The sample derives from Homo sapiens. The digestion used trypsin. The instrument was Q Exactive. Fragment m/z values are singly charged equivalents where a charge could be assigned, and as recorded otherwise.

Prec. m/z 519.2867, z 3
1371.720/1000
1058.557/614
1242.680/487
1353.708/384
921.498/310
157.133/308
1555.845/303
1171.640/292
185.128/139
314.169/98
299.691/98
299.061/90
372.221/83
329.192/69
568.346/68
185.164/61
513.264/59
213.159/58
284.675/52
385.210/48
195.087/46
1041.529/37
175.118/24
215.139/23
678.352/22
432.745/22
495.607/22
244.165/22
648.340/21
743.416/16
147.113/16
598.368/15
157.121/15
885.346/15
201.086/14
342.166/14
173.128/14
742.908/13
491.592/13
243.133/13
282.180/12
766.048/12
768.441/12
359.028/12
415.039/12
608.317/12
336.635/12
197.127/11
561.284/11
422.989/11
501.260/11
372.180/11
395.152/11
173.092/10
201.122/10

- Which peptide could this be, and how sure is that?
  AIEALHGHELRPGR
Match confidence: 99%
Could also be: n/a

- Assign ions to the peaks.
  1371.720 -> y12+ | 1058.557 -> y9+ | 1242.680 -> y11+ | 1353.708 -> y12-H2O+ | 921.498 -> y8+ | 157.133 -> a2+ | 1555.845 -> precursor+ | 1171.640 -> y10+ | 185.128 -> b2+ | 314.169 -> b3+ | 299.691 -> y5++ | 329.192 -> y3+ | 385.210 -> b4+ | 195.087 -> HG internal | 1041.529 -> y9-NH3+ | 175.118 -> y1+ | 215.139 -> IE-CO internal | 432.745 -> y7++ | 495.607 -> y13+++ | 743.416 -> y13++ iso1 | 201.086 -> EA internal | 742.908 -> y13++ | 243.133 -> IE internal | 173.092 -> EA-CO internal